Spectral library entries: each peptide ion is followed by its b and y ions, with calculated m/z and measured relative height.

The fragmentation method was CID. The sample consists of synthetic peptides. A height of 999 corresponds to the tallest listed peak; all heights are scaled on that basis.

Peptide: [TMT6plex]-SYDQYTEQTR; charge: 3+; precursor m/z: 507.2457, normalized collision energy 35
175.1190 63 y1
276.1666 114 y2
317.6614 51 y5++
399.1931 114 y6++
404.2252 303 y3
463.2223 126 y7++
480.2656 519 b2
520.7358 76 y8++
533.2678 367 y4
595.2925 177 b3
634.3155 999 y5
723.3511 101 b4
797.3788 303 y6
886.4144 13 b5

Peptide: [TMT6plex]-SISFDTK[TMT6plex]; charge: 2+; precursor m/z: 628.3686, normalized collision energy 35
317.2022 160 b1
376.2757 80 y1
430.2863 130 b2
477.3234 999 y2
517.3184 100 b3
592.3503 90 y3
664.3867 50 b4
739.4188 100 y4
779.4137 899 b5
826.4508 270 y5
880.4614 40 b6
939.5349 110 y6

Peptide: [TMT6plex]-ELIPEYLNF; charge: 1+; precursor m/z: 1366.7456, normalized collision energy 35
472.2969 370 b2
585.3809 999 b3
682.4337 20 b4
782.3719 280 y6
811.4763 260 b5
895.4560 50 y7
974.5396 370 b6
1008.5400 20 y8
1087.6237 440 b7
1201.6666 360 b8

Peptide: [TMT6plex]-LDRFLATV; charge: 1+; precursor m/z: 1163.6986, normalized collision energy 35
343.2543 10 b1
458.2812 120 b2
614.3823 130 b3
706.4246 999 y6
761.4507 60 b4
821.4516 50 y7
874.5348 70 b5
945.5719 160 b6
1046.6196 300 b7

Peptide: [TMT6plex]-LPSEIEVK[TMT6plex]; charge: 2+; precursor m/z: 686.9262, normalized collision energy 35
343.2543 360 b1
359.2390 10 y4++
376.2757 120 y1
475.3441 140 y2
515.8027 60 y7++
527.3391 10 b3
604.3867 120 y3
656.3817 130 b4
717.4708 110 y4
769.4657 40 b5
846.5134 30 y5
898.5083 110 b6
933.5454 40 y6
997.5767 50 b7
1030.5981 999 y7

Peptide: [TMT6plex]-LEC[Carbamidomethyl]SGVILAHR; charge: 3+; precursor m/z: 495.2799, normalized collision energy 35
156.5926 20 y2++
175.1190 240 y1
192.1111 20 y3++
248.6532 110 y4++
305.1952 410 y5++
312.1779 200 y2
343.2543 60 b1
354.7294 60 y6++
383.2150 959 y3
426.7561 50 y8++
472.2969 140 b2
506.7715 30 y9++
571.2928 30 y10++
609.3831 999 y5
632.3275 80 b3
655.3604 140 b10++
708.4515 70 y6
719.3596 90 b4
765.4730 70 y7
776.3810 779 b5
852.5050 20 y8
875.4494 779 b6
988.5335 170 b7
1172.6547 20 b9

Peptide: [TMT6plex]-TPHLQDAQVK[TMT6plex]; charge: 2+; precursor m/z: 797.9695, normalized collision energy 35
331.2179 310 b1
376.2757 320 y1
459.2663 20 y6++
461.2532 20 b6++
475.3441 160 y2
496.7718 10 b7++
560.8011 30 b8++
565.3296 140 b3
584.3378 110 y8++
603.4027 110 y3
610.3353 40 b9++
632.8642 899 y9++
674.4398 999 y4
678.4136 180 b4
806.4722 90 b5
917.5254 250 y6
921.4991 689 b6
992.5363 70 b7
1030.6094 250 y7
1120.5948 120 b8
1167.6683 60 y8
1219.6632 160 b9
1264.7211 709 y9